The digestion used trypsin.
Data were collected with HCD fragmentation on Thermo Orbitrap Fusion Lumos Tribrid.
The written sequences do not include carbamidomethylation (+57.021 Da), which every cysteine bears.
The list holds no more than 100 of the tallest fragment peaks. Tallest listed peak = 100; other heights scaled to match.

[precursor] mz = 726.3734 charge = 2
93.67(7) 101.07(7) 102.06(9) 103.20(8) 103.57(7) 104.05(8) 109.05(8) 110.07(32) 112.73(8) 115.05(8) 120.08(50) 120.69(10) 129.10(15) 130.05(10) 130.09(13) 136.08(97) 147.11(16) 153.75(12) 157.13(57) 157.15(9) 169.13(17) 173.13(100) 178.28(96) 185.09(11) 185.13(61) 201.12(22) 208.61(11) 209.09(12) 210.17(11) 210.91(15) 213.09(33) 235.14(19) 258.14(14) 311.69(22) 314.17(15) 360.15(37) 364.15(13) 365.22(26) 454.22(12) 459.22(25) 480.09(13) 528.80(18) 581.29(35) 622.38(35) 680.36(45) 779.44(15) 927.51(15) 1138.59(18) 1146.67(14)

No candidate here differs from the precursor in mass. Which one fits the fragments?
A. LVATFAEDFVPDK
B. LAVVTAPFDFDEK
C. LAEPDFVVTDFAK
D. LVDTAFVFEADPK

C. b and y ion matches: 1 for A, 2 for B, 8 for C and 1 for D.

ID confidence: near certain
Fragment assignments: 102.06 immonium E; 120.08 immonium F; 129.10 y1-H2O; 130.09 y1-NH3; 147.11 y1; 157.13 a2; 185.13 b2; 201.12 y2-NH3; 314.17 b3; 360.15 internal PDF; 364.15 internal TDF; 365.22 y3; 459.22 internal PDFV; 581.29 y5; 680.36 y6; 779.44 y7; 1138.59 y10